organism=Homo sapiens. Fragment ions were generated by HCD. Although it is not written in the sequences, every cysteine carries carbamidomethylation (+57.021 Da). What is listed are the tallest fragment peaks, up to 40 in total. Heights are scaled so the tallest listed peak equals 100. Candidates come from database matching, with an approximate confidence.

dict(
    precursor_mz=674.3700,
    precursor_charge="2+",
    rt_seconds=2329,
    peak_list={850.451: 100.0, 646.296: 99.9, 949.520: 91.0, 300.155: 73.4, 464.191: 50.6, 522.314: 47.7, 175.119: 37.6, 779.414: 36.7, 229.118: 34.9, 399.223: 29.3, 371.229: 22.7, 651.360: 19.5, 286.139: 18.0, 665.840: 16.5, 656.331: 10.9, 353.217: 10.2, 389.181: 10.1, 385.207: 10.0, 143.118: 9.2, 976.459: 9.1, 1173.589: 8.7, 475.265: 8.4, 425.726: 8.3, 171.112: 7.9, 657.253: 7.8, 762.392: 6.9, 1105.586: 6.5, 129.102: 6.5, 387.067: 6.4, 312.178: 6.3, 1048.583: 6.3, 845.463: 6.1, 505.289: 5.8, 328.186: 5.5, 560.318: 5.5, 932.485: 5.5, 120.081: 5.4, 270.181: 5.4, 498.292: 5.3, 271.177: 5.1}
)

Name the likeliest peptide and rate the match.
LDAVVAQEPLHR (confidence 99%)

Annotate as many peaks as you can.
mz,ion
175.119,y1
312.178,y2
522.314,y4
651.360,y5
779.414,y6
850.451,y7
425.726,y7^2
949.520,y8
475.265,y8^2
1048.583,y9
560.318,y10^2
229.118,b2
300.155,b3
399.223,b4
498.292,b5
505.289,y4-NH3
762.392,y6-NH3
932.485,y8-NH3
371.229,a4
143.118,internal AV-CO
171.112,internal AV
270.181,internal AVV
286.139,internal DAV
385.207,internal DAVV

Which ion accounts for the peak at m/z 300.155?
The m/z 300.155 peak is b3, meaning the first 3 residues (LDA), charge 1+.

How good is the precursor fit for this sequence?
The calculated value is m/z 674.3726, and the resulting error is -3.9 ppm.

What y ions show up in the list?
y1, y2, y4, y5, y6, y7, y8, y9 and y10.

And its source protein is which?
116 kDa U5 small nuclear ribonucleoprotein component (EFTUD2, Q15029), residues 792 to 803.